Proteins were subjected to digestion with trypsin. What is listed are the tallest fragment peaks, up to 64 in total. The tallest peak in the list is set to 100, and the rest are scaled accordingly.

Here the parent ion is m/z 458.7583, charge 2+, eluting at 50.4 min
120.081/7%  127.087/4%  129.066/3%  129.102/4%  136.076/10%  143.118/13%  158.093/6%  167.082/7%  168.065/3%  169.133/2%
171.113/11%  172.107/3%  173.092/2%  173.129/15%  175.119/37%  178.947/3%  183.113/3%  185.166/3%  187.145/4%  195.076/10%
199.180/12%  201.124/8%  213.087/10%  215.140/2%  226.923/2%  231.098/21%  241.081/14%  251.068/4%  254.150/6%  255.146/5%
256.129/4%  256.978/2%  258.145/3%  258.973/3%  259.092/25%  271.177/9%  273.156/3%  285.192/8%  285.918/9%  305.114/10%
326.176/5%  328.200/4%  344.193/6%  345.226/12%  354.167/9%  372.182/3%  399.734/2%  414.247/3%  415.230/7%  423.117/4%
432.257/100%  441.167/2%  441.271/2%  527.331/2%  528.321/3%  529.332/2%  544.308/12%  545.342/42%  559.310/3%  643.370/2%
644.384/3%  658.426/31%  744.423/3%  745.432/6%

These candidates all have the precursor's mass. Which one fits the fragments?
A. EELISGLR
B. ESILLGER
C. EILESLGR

A, peptide EELISGLR.

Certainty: 98%
Peaks accounted for:
* 143.118 = internal GL-28
* 158.093 = y1-17
* 171.113 = internal GL
* 173.129 = internal IS-28
* 175.119 = y1
* 183.113 = internal IS-18
* 201.124 = internal IS
* 231.098 = a2
* 241.081 = b2-18
* 258.145 = internal ISG
* 259.092 = b2
* 271.177 = y2-17
* 328.200 = y3-17
* 345.226 = y3
* 354.167 = b3-18
* 372.182 = b3
* 414.247 = y4-18
* 415.230 = y4-17
* 432.257 = y4
* 527.331 = y5-18
* 528.321 = y5-17
* 545.342 = y5
* 658.426 = y6